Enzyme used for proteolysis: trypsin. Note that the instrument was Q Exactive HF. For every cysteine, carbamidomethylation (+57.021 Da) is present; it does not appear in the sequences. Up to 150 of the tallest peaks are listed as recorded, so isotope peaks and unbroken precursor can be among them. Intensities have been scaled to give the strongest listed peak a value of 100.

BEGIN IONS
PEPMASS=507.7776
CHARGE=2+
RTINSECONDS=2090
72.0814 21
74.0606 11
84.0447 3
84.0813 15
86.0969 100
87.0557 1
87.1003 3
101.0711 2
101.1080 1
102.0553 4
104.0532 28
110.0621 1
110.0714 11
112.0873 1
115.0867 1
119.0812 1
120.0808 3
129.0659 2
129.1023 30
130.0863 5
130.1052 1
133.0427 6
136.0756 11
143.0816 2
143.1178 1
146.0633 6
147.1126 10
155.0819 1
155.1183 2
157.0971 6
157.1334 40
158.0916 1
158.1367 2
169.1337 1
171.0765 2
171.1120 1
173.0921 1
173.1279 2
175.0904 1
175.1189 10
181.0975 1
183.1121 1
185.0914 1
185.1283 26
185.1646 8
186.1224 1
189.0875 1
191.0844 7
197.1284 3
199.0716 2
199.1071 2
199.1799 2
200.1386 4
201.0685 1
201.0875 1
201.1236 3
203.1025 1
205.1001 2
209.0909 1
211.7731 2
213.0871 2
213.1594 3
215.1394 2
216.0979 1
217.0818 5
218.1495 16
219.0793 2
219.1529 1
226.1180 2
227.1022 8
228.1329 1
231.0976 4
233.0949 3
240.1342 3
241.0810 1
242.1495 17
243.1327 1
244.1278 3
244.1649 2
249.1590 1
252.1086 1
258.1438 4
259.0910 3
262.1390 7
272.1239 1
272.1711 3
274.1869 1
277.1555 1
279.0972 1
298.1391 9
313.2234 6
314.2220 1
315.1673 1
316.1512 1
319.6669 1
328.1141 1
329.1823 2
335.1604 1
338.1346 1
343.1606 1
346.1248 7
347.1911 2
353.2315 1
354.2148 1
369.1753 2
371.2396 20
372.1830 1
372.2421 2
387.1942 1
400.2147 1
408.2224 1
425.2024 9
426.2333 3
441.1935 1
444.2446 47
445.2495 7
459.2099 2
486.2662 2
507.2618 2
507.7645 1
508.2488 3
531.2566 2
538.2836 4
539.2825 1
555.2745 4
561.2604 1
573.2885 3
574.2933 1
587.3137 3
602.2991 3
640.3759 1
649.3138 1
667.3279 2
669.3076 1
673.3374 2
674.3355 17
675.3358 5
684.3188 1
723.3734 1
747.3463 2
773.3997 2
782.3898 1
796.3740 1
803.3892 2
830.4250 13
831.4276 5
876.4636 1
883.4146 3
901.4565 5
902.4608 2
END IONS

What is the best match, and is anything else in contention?
LAGVTEPEAK
ID confidence: 0.99
Not ruled out: none

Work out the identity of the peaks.
m/z 72.0814: imm(V)
m/z 74.0606: imm(T)
m/z 84.0447: imm(E-H2O)
m/z 84.0813: imm(K-NH3)
m/z 86.0969: imm(L/I)
m/z 87.1003: imm(L/I) isotope
m/z 101.0711: int(AG-CO)
m/z 101.1080: imm(K)
m/z 102.0553: imm(E)
m/z 129.0659: int(AG)
m/z 129.1023: y1-H2O
m/z 130.0863: y1-NH3
m/z 130.1052: y1-H2O isotope
m/z 147.1126: y1
m/z 157.0971: int(GV)
m/z 157.1334: a2
m/z 158.1367: a2 isotope
m/z 173.0921: int(EA-CO)
m/z 185.1283: b2
m/z 199.1071: int(EP-CO)
m/z 200.1386: y2-H2O
m/z 201.0875: int(EA)
m/z 201.1236: y2-NH3
m/z 203.1025: int(TE-CO)
m/z 209.0909: int(EP-H2O)
m/z 213.0871: int(TE-H2O)
m/z 218.1495: y2
m/z 219.1529: y2 isotope
m/z 227.1022: int(EP)
m/z 228.1329: int(AGV)
m/z 231.0976: int(TE)
m/z 240.1342: int(GVT-H2O)
m/z 242.1495: b3
m/z 258.1438: int(GVT)
m/z 298.1391: int(PEA)
m/z 329.1823: y3-H2O
m/z 347.1911: y3
m/z 426.2333: y4-H2O
m/z 444.2446: y4
m/z 445.2495: y4 isotope
m/z 555.2745: y5-H2O
m/z 573.2885: y5
m/z 574.2933: y5 isotope
m/z 674.3355: y6
m/z 675.3358: y6 isotope
m/z 773.3997: y7
m/z 830.4250: y8
m/z 831.4276: y8 isotope
m/z 901.4565: y9
m/z 902.4608: y9 isotope

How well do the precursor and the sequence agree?
Calculated m/z: 507.7769; error: +1.3 ppm.

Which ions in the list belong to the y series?
y1, y2, y3, y4, y5, y6, y7, y8 and y9.